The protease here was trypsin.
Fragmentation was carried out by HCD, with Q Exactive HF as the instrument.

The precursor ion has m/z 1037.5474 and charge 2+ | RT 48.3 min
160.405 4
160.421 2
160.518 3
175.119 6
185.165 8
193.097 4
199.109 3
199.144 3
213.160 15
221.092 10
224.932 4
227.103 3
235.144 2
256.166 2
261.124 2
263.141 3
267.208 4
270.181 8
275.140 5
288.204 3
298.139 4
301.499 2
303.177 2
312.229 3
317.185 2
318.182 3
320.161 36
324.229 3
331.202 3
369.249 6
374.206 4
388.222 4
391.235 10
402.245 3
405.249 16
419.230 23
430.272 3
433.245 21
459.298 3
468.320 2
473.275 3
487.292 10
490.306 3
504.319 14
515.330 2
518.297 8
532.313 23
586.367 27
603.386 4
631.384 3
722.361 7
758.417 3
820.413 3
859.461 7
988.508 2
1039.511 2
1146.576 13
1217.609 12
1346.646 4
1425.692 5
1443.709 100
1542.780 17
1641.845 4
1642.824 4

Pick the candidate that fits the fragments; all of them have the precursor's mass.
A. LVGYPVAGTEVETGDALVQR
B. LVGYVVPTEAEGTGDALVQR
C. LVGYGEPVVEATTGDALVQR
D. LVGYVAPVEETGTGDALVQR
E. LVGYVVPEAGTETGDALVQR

E. In terms of matched b and y ions, the counts are 12 for A, 17 for B, 11 for C, 14 for D and 20 for E.

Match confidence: 0.99
Peaks accounted for:
y1 175.119
a2 185.165
int(GY-CO) 193.097
int(PE-CO) 199.109
int(VV) 199.144
b2 213.160
int(GY) 221.092
int(PE) 227.103
int(YV-CO) 235.144
int(YV) 263.141
b3 270.181
int(PEA) 298.139
y2 303.177
int(VGY) 320.161
y3 402.245
a4 405.249
int(VGYV) 419.230
b4 433.245
a5 504.319
y4 515.330
b5 532.313
y5 586.367
a6 603.386
b6 631.384
y14^2 722.361
y7 758.417
y8 859.461
y9 988.508
y11 1146.576
y12 1217.609
y13 1346.646
y14-H2O 1425.692
y14 1443.709
y15 1542.780
y16 1641.845